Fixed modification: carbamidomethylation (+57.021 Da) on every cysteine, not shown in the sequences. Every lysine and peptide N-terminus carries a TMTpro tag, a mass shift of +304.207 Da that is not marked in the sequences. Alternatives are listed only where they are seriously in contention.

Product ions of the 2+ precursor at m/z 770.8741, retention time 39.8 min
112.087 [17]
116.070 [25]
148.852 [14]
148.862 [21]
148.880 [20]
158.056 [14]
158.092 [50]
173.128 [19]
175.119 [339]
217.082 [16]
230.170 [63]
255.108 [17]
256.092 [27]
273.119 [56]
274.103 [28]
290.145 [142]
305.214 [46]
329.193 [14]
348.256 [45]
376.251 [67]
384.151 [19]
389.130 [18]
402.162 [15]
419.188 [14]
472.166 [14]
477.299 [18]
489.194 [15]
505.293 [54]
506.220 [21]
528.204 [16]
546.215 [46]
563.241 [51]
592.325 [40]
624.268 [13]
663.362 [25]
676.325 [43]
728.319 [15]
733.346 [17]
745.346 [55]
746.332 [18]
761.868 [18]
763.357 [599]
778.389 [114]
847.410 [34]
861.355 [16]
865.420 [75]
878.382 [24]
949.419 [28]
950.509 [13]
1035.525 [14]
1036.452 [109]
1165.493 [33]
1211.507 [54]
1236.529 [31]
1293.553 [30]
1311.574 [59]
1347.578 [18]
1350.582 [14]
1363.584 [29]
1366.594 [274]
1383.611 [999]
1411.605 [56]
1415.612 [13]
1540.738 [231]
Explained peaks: [(175.119, "y1 +R"), (290.145, "y2 +D"), (419.188, "y3 +E"), (506.220, "y4 +S"), (563.241, "y5 +G"), (676.325, "y6 +L"), (763.357, "y7 +S"), (878.382, "y8 +D"), (949.419, "y9 +A"), (1036.452, "y10 +S"), (1165.493, "y11 +E"), (376.251, "b1 +A"), (505.293, "b2 +E"), (592.325, "b3 +S"), (663.362, "b4 +A"), (778.389, "b5 +D"), (865.420, "b6 +S"), (1035.525, "b8 +LG"), (158.092, "y1-NH3"), (273.119, "y2-NH3"), (402.162, "y3-NH3"), (489.194, "y4-NH3"), (546.215, "y5-NH3"), (745.346, "y7-H2O"), (746.332, "y7-NH3"), (861.355, "y8-NH3"), (847.410, "b6-H2O"), (348.256, "a1"), (477.299, "a2"), (761.868, "precursor-H2O++"), (1540.738, "precursor"), (217.082, "internal ES"), (256.092, "internal SAD-H2O"), (274.103, "internal SAD"), (389.130, "internal GSED"), (112.087, "R-NH3 immonium"), (305.214, "cleaved tag")]
Sequence: AESADSLGSEDR
Assignment confidence: 99%
Molecular formula: C55[13C]7H102N16[15N]2O27 | Precursor error: -0.1 ppm | Matched intensity: 58% | Cleavages seen: 11 of 11 | Protein: Anillin (Anln, Q8K298) | Protein positions: 651-662 | Residues the ladder does not order: none

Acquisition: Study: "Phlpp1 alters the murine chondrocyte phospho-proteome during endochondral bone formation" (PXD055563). The sample analysed here came from Mus musculus. Recorded for this sample: material: chondrocytes; extract: total protein (unenriched); fraction: 04. The sample was digested using trypsin. Instrument: Orbitrap Fusion Lumos.